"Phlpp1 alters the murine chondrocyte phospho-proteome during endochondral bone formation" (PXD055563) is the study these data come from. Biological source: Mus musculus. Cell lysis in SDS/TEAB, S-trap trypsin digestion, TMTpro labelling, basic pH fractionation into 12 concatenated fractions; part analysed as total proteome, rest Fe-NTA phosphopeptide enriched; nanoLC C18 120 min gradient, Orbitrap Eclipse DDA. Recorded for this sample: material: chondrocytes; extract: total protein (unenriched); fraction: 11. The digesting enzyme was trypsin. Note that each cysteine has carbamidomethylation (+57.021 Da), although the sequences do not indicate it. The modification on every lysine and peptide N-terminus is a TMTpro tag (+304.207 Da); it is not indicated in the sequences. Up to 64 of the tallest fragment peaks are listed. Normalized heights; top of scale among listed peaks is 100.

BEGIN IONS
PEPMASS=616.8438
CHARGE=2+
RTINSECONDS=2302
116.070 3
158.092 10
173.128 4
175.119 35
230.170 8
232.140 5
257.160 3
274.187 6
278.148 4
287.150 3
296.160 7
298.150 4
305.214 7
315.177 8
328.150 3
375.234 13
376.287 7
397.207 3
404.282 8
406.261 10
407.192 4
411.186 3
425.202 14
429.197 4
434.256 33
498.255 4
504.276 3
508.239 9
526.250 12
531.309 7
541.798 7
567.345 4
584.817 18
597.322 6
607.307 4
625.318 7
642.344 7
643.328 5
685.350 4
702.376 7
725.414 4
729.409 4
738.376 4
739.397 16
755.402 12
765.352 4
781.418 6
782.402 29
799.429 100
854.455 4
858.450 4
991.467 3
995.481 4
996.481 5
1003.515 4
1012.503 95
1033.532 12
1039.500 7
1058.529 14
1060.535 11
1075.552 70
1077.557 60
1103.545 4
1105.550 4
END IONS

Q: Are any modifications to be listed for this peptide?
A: None.

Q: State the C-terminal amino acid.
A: Arginine (R).

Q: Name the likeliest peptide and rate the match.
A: EPPTETVR (confidence 0.99)

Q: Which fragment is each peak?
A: y1 (175.119) | y2 (274.187) | y3 (375.234) | y4 (504.276) | y6 (702.376) | y7 (799.429) | b1 (434.256) | b2 (531.309) | b4 (729.409) | b5 (858.450) | y1-NH3 (158.092) | y2-NH3 (257.160) | y6-NH3 (685.350) | y7-H2O (781.418) | y7-NH3 (782.402) | a1 (406.261) | internal-PPT-H2O (278.148) | internal-PPT (296.160) | internal-PTE (328.150) | internal-PPTE (425.202) | internal-PTET (429.197) | internal-PPTET (526.250) | internal-PPTETV (625.318) | whole tag (305.214)

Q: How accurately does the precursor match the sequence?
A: theoretical_mz=616.8439; error=-0.2 ppm.

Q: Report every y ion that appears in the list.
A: y1, y2, y3, y4, y6 and y7.

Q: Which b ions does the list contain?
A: b1, b2, b4 and b5.

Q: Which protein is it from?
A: Alpha-2-macroglobulin (A2M, Q7SIH1, Bos taurus), residues 727 to 734.